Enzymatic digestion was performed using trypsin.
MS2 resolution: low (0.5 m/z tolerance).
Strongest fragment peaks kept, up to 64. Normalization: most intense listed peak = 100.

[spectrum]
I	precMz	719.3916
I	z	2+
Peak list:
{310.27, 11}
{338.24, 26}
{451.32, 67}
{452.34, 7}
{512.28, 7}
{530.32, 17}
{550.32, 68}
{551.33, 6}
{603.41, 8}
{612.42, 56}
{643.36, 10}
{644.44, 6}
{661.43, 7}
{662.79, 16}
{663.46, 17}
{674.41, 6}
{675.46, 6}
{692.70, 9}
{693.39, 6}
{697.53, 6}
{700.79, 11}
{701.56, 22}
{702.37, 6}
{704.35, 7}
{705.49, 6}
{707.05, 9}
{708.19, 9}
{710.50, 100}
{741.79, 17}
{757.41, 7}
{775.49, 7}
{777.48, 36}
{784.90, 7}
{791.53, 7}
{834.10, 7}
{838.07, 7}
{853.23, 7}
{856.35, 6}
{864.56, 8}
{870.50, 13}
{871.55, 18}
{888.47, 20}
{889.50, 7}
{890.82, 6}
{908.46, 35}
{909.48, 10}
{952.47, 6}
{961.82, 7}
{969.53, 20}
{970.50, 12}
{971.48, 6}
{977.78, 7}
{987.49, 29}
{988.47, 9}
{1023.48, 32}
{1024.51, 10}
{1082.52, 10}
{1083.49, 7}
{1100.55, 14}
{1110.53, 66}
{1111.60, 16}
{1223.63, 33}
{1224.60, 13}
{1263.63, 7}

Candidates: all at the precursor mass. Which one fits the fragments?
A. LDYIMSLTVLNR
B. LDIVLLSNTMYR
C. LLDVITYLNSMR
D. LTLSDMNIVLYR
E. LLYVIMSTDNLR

It is D, LTLSDMNIVLYR.

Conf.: 99%
Annotation: b3-H2O 310.27, y2 338.24, y3 451.32, y3 isotope 452.34, b5 530.32, y4 550.32, y4 isotope 551.33, y10-H2O++ 603.41, y10++ 612.42, b6-H2O 643.36, b6 661.43, y11++ 662.79, y5 663.46, parent-H2O++ 710.50, b7-H2O 757.41, b7 775.49, y6 777.48, b8-H2O 870.50, b8 888.47, b8 isotope 889.50, y7 908.46, y7 isotope 909.48, b9-H2O 969.53, b9 987.49, b9 isotope 988.47, y8 1023.48, y8 isotope 1024.51, b10-H2O 1082.52, b10 1100.55, y9 1110.53, y9 isotope 1111.60, y10 1223.63, y10 isotope 1224.60, b11 1263.63